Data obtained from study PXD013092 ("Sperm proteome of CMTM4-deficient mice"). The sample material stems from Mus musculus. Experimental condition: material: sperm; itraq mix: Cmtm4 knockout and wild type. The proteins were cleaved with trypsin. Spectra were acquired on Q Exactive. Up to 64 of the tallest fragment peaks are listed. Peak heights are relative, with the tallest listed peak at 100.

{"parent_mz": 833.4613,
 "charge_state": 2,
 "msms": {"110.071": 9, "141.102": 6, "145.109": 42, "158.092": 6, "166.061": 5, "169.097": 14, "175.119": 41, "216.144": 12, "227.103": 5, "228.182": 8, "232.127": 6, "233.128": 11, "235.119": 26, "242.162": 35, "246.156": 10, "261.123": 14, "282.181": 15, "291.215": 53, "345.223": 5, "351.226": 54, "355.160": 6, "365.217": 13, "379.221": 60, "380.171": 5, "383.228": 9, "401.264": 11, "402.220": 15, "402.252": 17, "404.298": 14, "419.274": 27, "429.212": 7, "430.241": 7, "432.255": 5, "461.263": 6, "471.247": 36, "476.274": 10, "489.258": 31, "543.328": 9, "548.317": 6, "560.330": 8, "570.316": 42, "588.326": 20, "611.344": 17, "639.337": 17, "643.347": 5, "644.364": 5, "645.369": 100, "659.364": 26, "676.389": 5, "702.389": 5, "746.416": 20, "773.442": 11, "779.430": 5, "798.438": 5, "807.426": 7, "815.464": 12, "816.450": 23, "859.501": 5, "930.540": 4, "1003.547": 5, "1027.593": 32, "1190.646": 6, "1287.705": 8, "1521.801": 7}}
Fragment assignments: 291.215 -> y1, 419.274 -> y2, 548.317 -> y3, 645.369 -> y4, 746.416 -> y5, 859.501 -> y6, 930.540 -> y7, 1027.593 -> y8, 1190.646 -> y9, 1287.705 -> y10, 242.162 -> b1, 379.221 -> b2, 476.274 -> b3, 639.337 -> b4, 807.426 -> b6, 401.264 -> y2-H2O, 1003.547 -> b8-H2O, 351.226 -> a2, 611.344 -> a4, 779.430 -> a6, 141.102 -> int. PA-CO, 169.097 -> int. PA, 227.103 -> int. PE, 233.128 -> int. PY-CO, 235.119 -> int. HP, 261.123 -> int. PY, 282.181 -> int. PAL, 355.160 -> int. PEQ, 383.228 -> int. PALT, 429.212 -> int. PYPA, 643.347 -> int. PYPALT, 110.071 -> H immonium, 145.109 -> whole tag
Possible identities: {"[iTRAQ4plex]-PHPYPALTPEQK[iTRAQ4plex]": 0.99}
Monoisotopic mass: 1664.9130 Da
Explained intensity: 61%
Neutral mass: 1664.908 Da
Order not fixed by the main ion series: none